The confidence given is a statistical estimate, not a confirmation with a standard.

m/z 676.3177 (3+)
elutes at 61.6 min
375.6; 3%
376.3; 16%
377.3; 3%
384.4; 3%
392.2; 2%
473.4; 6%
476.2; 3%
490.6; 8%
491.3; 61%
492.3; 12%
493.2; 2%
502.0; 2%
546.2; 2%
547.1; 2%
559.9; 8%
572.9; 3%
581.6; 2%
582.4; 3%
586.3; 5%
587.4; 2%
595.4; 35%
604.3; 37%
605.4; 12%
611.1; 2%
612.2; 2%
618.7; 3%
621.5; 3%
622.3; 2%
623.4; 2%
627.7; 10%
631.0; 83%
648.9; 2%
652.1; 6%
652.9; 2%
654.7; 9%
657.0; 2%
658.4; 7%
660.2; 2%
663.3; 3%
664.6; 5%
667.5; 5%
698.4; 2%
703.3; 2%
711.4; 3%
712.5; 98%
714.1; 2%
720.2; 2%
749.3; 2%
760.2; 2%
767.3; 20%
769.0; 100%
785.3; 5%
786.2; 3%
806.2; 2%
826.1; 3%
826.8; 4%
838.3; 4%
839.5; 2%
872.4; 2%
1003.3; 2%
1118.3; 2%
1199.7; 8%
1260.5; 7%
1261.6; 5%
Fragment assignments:
y1	376.3
y1 M+1	377.3
y2-H2O	473.4
y2	491.3
y2 M+1	492.3
b8^2	559.9
b9^2	595.4
y3	604.3
y3 M+1	605.4
b10^2	631.0
b11-H3PO4^2	663.3
b11^2	712.5
b5-H2O or y4	767.3
b12^2	769.0
b5	785.3
b5 M+1	786.2
y5	838.3
y5 M+1	839.5
b6	872.4
b7	1003.3
b10	1260.5
b10 M+1	1261.6
Interpretation: [TMT6plex]-TS[Phospho]SEASMDAAYLDK[TMT6plex] (prob. 0.45); alternatively [TMT6plex]-TSS[Phospho]EASMDAAYLDK[TMT6plex] (prob. 0.35); alternatively [TMT6plex]-T[Phospho]SSEASMDAAYLDK[TMT6plex] (prob. 0.20)
From protein: ORC ubiquitin ligase 1 (OBI1, Q5W0B1); Location: 524-537; Taxon: Homo sapiens

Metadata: This sample is of Homo sapiens origin. Experimental condition: strain: HEK293T; material: cells; extract: phosphopeptide enrichment (Fe-NTA); fraction: 4. The enzyme used for digestion was trypsin. Fragmentation by CID; spectra measured on Orbitrap Fusion Lumos. MS2 resolution: low (0.5 m/z tolerance).